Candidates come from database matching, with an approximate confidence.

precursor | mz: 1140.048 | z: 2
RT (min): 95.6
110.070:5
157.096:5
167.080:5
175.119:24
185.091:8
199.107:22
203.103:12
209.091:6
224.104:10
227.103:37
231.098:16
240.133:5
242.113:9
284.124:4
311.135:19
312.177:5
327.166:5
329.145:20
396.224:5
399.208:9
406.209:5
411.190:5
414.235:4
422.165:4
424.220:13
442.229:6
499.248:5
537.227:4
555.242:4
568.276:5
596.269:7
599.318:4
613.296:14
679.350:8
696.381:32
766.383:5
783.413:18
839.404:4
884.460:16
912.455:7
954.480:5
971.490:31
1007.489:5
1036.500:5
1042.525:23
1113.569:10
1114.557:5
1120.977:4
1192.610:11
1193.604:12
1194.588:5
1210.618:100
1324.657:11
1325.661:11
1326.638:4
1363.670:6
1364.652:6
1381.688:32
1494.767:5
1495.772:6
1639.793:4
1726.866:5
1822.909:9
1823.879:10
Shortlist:
  TEPEPSGSIGNPAASTSPSLSHR, probability 0.99
Mods: none
Chemical formula: C94H151N29O37
Share of listed intensity explained: 80%
Bonds covered: 16 of 22
Source protein: Microtubule-associated protein 1B (Map1b, P14873)
Position in protein: 9-31
Species: Mus musculus
Measured neutral mass: 2278.081 Da
Termini: one end was not made by the enzyme
Fragment matches: y12 at 1210.618 | int. EP at 227.103 | y14 at 1381.688 | y6 at 696.381 | y9 at 971.490 | y1 at 175.119 | y10 at 1042.525 | int. EP-CO at 199.107 | int. PSGS at 329.145 | y7 at 783.413 | y8 at 884.460 | b2 at 231.098 | y12-NH3 at 1193.604 | a2 at 203.103 | y13+i at 1325.661 | y13 at 1324.657 | y12-H2O at 1192.610 | int. PSG-H2O at 224.104 | y11 at 1113.569 | y3 at 399.208 | int. PSG at 242.113 | y19 at 1822.909 | int. PS at 185.091 | y6-NH3 at 679.350 | int. EP-H2O at 209.091 | y15+i at 1495.772 | int. PSGSI at 442.229 | y14-NH3 at 1364.652 | y14-H2O at 1363.670 | y2 at 312.177 | int. PEPS at 411.190 | int. PSGSIG at 499.248 | int. PS-H2O at 167.080 | y9-NH3 at 954.480 | int. PS-CO at 157.096 | int. PAA at 240.133 | y15 at 1494.767 | int. PAAS at 327.166 | Imm-H at 110.070 | y7-NH3 at 766.383 | int. PEPSGS at 555.242 | y5 at 599.318

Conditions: The specimen is from Mus musculus. Sample conditions: strain: C57BL/6; material: primary cortical neurons (embryonic, 7 days in vitro); medium: neurobasal medium with B27; extract: N-terminal peptide enrichment (TAILS); fraction: fraction 1. The peptides result from digestion with trypsin. Recorded with HCD fragmentation (instrument: LTQ Orbitrap).